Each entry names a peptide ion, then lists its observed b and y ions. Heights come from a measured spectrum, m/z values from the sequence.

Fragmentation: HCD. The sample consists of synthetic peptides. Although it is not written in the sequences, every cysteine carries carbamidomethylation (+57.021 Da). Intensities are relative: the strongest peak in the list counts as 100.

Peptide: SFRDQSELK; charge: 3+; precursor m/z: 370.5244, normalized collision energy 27
(147.113,63%) <y1>
(196.108,6%) <b3^2>
(235.108,8%) <b2>
(238.639,3%) <y4^2>
(253.622,10%) <b4^2>
(260.197,80%) <y2>
(317.651,3%) <b5^2>
(361.167,1%) <b6^2>
(389.239,9%) <y3>
(391.209,7%) <b3>
(438.233,96%) <y7^2>
(476.271,35%) <y4>
(506.236,20%) <b4>
(511.767,100%) <y8^2>
(604.330,3%) <y5>
(634.294,11%) <b5>
(719.357,4%) <y6>
(721.326,4%) <b6>
(850.369,4%) <b7>

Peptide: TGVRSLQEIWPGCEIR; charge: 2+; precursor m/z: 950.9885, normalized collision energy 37
(159.076,12%) <b2>
(175.119,83%) <y1>
(258.145,13%) <b3>
(288.203,61%) <y2>
(414.246,21%) <b4>
(585.817,8%) <b10^2>
(731.350,100%) <y6>
(871.463,70%) <b8>
(917.430,62%) <y7>
(984.547,33%) <b9>
(1030.514,37%) <y8>
(1159.556,22%) <y9>
(1170.627,51%) <b10>
(1287.615,21%) <y10>
(1324.701,8%) <b12>
(1400.699,22%) <y11>
(1487.731,32%) <y12>
(1613.774,32%) <b14>

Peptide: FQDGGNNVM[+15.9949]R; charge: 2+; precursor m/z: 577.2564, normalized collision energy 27
(175.119,5%) <y1>
(276.134,47%) <b2>
(322.154,7%) <y2>
(391.161,12%) <b3>
(421.223,4%) <y3>
(503.722,9%) <y9^2>
(535.266,5%) <y4>
(649.309,4%) <y5>
(706.330,6%) <y6>
(763.352,26%) <y7>
(878.378,100%) <y8>
(1006.437,2%) <y9>

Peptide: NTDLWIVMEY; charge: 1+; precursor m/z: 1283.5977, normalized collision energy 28
(216.098,17%) <b2>
(331.125,19%) <b3>
(444.209,56%) <b4>
(630.288,100%) <b5>
(743.372,76%) <b6>
(840.396,7%) <y6>
(842.441,51%) <b7>
(973.481,14%) <b8>
(1102.524,11%) <b9>

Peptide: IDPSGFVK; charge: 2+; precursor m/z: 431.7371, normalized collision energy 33
(147.113,24%) <y1>
(229.118,25%) <b2>
(246.181,13%) <y2>
(317.682,51%) <y6^2>
(393.250,6%) <y3>
(450.271,18%) <y4>
(537.303,49%) <y5>
(634.356,100%) <y6>
(749.383,16%) <y7>

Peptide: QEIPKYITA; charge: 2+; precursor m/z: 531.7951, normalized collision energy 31
(191.103,84%) <y2>
(258.108,50%) <b2>
(304.187,4%) <y3>
(346.703,22%) <y6^2>
(371.193,35%) <b3>
(467.250,9%) <y4>
(468.245,1%) <b4>
(487.271,5%) <b8^2>
(595.345,11%) <y5>
(596.340,4%) <b5>
(692.398,100%) <y6>
(759.404,6%) <b6>
(805.482,24%) <y7>
(872.488,7%) <b7>
(934.524,2%) <y8>

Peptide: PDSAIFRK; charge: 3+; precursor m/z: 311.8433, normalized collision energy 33
(147.113,31%) <y1>
(213.087,44%) <b2>
(282.187,8%) <y4^2>
(300.119,48%) <b3>
(303.214,16%) <y2>
(317.705,5%) <y5^2>
(371.156,9%) <b4>
(450.282,100%) <y3>
(563.366,45%) <y4>
(634.404,30%) <y5>
(721.436,5%) <y6>

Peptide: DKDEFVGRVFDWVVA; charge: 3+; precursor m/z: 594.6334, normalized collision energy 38
(189.123,100%) <y2>
(244.129,12%) <b2>
(359.156,26%) <b3>
(474.233,8%) <b8^2>
(488.199,14%) <b4>
(523.767,11%) <b9^2>
(597.301,21%) <b10^2>
(635.267,14%) <b5>
(654.815,92%) <b11^2>
(747.854,17%) <b12^2>
(1046.526,8%) <b9>
(1308.622,54%) <b11>
(1494.701,11%) <b12>

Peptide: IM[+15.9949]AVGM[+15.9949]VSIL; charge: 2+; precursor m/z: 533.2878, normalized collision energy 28
(132.102,100%) <y1>
(245.186,39%) <y2>
(261.127,7%) <b2>
(431.232,12%) <b4>
(488.254,10%) <b5>
(635.289,37%) <b6>
(734.358,14%) <b7>
(821.390,44%) <b8>
(934.474,34%) <b9>
(952.484,11%) <y9>

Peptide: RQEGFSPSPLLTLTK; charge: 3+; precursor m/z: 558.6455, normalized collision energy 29
(147.113,6%) <y1>
(248.160,6%) <y2>
(285.167,2%) <b2>
(353.169,12%) <b6^2>
(361.245,4%) <y3>
(393.260,63%) <y7^2>
(401.696,3%) <b7^2>
(414.210,6%) <b3>
(436.776,2%) <y8^2>
(445.212,4%) <b8^2>
(462.292,13%) <y4>
(471.231,22%) <b4>
(485.303,27%) <y9^2>
(493.738,1%) <b9^2>
(528.819,5%) <y10^2>
(575.376,21%) <y5>
(618.299,53%) <b5>
(688.460,14%) <y6>
(705.331,100%) <b6>
(785.513,97%) <y7>
(802.384,2%) <b7>
(872.545,22%) <y8>
(889.416,31%) <b8>
(969.598,28%) <y9>
(1056.630,2%) <y10>

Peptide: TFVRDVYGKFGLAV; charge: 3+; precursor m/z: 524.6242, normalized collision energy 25
(118.086,29%) <y1>
(189.123,16%) <y2>
(249.123,18%) <b2>
(310.164,6%) <b5^2>
(348.192,1%) <b3>
(359.698,6%) <b6^2>
(427.742,9%) <y8^2>
(441.229,2%) <b7^2>
(504.293,4%) <b4>
(506.297,1%) <y5>
(607.322,1%) <b10^2>
(612.840,7%) <y11^2>
(619.320,7%) <b5>
(634.392,2%) <y6>
(635.833,3%) <b11^2>
(662.375,100%) <y12^2>
(691.414,25%) <y7>
(692.375,16%) <b12^2>
(718.388,29%) <b6>
(727.893,24%) <b13^2>
(735.909,17%) <y13^2>
(854.477,13%) <y8>
(881.452,17%) <b7>
(938.473,5%) <b8>
(1066.568,2%) <b9>

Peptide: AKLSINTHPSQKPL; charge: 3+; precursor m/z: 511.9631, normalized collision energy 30
(132.102,2%) <y1>
(200.139,47%) <b2>
(229.155,100%) <y2>
(313.223,17%) <b3>
(335.200,22%) <y6^2>
(357.250,6%) <y3>
(400.255,2%) <b4>
(403.730,3%) <y7^2>
(433.248,8%) <b8^2>
(454.253,2%) <y8^2>
(511.275,17%) <y9^2>
(525.291,4%) <b10^2>
(567.817,13%) <y10^2>
(572.340,4%) <y5>
(589.320,3%) <b11^2>
(611.333,65%) <y11^2>
(653.367,9%) <b12^2>
(667.875,99%) <y12^2>
(669.393,43%) <y6>
(728.430,3%) <b7>
(731.922,1%) <y13^2>
(806.452,5%) <y7>
(865.489,6%) <b8>
(907.500,4%) <y8>
(1021.543,5%) <y9>
(1134.627,2%) <y10>

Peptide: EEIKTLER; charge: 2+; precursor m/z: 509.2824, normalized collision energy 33
(175.119,20%) <y1>
(259.092,41%) <b2>
(304.162,7%) <y2>
(323.698,16%) <y5^2>
(380.240,19%) <y6^2>
(417.246,20%) <y3>
(444.761,5%) <y7^2>
(500.271,98%) <b4>
(518.293,100%) <y4>
(646.388,81%) <y5>
(759.472,36%) <y6>